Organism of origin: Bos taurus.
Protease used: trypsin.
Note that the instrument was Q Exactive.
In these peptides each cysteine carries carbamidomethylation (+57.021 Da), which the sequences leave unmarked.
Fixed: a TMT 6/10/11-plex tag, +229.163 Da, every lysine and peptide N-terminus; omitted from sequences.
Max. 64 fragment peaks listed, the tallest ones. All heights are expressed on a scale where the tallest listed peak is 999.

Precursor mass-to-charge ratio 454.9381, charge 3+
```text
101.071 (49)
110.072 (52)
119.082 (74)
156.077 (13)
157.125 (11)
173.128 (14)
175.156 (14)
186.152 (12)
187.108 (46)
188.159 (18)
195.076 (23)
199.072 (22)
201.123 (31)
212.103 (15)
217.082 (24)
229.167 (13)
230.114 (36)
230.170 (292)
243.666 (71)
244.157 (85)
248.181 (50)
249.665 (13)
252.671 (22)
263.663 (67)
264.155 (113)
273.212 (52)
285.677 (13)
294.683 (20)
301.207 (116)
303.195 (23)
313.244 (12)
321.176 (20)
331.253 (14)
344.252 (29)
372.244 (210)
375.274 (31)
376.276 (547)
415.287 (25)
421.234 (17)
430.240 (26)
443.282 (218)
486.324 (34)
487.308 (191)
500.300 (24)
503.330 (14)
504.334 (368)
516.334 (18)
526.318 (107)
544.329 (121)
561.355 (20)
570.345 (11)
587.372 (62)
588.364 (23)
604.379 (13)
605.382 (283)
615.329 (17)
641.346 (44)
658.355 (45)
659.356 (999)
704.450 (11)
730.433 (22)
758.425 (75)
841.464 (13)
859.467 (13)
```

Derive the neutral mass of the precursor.
Neutral mass: 1361.792 Da; formula: (m/z − 1.00728) × 3.

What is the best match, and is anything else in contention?
#1 AAATDVTQK [0.99]

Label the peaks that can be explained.
Imm-Q	101.071
internal VT-CO	173.128
internal TD-H2O	199.072
internal VT	201.123
internal TQ-H2O	212.103
internal TD	217.082
internal TQ	230.114
tag ion	230.170
y2-NH3(2+)	244.157
y2(2+)	252.671
a1	273.212
y3-NH3(2+)	294.683
b1	301.207
y3(2+)	303.195
a2	344.252
b2	372.244
y1	376.276
a3	415.287
b3	443.282
y2-H2O	486.324
y2-NH3	487.308
y2	504.334
a4	516.334
b4-H2O	526.318
b4	544.329
y3-H2O	587.372
y3	605.382
b5-H2O	641.346
b5	659.356
y4	704.450
a6	730.433
b6	758.425
b7-H2O	841.464
b7	859.467

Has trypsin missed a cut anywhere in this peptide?
There are none.